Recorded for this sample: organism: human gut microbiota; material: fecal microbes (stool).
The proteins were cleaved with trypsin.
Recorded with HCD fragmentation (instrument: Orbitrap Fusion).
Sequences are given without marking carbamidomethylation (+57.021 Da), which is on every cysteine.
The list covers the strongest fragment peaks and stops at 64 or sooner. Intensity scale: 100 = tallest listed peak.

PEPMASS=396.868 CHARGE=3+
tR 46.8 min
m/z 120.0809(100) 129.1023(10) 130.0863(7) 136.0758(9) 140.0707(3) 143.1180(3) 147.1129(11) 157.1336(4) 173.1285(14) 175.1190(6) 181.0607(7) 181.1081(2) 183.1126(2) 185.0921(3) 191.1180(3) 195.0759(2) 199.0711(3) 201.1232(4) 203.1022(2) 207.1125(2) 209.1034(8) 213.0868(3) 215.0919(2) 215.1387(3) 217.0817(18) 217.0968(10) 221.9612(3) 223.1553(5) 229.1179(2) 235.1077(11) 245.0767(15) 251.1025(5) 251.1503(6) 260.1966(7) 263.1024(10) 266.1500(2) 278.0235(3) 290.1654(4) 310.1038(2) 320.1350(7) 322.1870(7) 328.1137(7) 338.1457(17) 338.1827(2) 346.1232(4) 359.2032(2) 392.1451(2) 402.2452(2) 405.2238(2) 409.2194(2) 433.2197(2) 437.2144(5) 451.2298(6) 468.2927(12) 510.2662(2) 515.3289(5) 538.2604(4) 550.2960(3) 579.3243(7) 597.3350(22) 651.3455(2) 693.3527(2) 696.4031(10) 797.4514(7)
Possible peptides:
#1 FDETVEAHIK - 99%
Formula: C53H81N13O18
Calculated mass: 1187.5823 Da
Intensity explained: 75%
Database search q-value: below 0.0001
Observed mass: 1187.582 Da
Assigned peaks:
- 147.11: y1
- 260.20: y2
- 468.29: y4
- 597.34: y5
- 696.40: y6
- 797.45: y7
- 263.10: b2
- 392.15: b3
- 129.10: y1-H2O
- 130.09: y1-NH3
- 579.32: y5-H2O
- 290.17: y5-H2O++
- 235.11: a2
- 173.13: internal-TV-CO
- 181.11: internal-AH-CO
- 183.11: internal-TV-H2O
- 201.12: internal-TV
- 209.10: internal-AH
- 217.08: internal-DE-CO
- 223.16: internal-HI-CO
- 229.12: internal-VE
- 245.08: internal-DE
- 251.15: internal-HI
- 320.14: internal-EAH-H2O
- 322.19: internal-AHI
- 328.11: internal-DET-H2O
- 338.15: internal-EAH
- 346.12: internal-DET
- 437.21: internal-VEAH
- 451.23: internal-EAHI
- 120.08: imm(F)